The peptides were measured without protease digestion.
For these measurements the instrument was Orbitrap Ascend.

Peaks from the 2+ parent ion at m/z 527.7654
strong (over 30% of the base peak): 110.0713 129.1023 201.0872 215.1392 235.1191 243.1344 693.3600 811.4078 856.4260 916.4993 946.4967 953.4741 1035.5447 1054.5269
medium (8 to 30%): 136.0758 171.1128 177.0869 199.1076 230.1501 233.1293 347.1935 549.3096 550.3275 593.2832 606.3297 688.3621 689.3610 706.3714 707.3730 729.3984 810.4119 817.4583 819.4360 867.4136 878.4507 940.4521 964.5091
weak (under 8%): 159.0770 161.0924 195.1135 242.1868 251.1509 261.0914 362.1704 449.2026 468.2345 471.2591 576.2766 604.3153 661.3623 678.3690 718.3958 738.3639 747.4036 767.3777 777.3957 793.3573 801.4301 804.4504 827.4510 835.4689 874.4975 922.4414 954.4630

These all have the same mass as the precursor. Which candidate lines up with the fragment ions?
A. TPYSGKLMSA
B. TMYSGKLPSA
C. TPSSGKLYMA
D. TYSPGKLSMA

TPYSGKLMSA, option A. Matched b and y fragment ions: 11 for A, 3 for B, 3 for C and 5 for D.

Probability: 99%
Fragment annotation:
immonium Y	136.0758
y2-H2O	159.0770
a2	171.1128
y2	177.0869
b2	199.1076
b3	362.1704
b4	449.2026
y9-H2O(2+)	468.2345
y5	549.3096
y6	606.3297
y7	693.3600
b7-H2O	729.3984
b7	747.4036
y8	856.4260
b8	878.4507
y9	953.4741
p	1054.5269